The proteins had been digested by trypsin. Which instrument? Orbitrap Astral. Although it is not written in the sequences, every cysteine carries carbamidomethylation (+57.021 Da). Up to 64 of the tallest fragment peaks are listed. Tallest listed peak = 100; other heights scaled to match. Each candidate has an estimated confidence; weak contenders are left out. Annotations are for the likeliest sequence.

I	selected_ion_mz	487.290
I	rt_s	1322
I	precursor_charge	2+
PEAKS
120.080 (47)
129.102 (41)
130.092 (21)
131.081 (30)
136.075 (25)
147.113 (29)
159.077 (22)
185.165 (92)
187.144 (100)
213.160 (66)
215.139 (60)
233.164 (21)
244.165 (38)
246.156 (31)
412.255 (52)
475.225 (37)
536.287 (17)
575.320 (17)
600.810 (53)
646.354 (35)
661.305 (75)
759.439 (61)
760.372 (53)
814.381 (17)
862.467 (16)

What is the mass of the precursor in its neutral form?
A neutral mass of 972.565 Da follows from (m/z − 1.00728) × 2.

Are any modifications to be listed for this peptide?
Nope.

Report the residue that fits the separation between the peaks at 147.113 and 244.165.
Observed 97.052, residue mass 97.053, matched to proline (P).

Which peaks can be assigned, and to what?
y1-H2O (129.102), imm(Y) (136.075), y1 (147.113), a2 (187.144), b2 (215.139), y2 (244.165), y4 (412.255), y5 (575.320), y6 (646.354), y7 (759.439)

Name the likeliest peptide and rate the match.
  TLLAYPAPK | 0.99

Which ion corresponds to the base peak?
For m/z 187.144, the assignment is a2: the first 2 residues (TL), charge 1+, minus CO.

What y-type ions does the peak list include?
y1, y2, y4, y5, y6 and y7.

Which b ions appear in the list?
b2.

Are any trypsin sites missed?
Zero missed sites.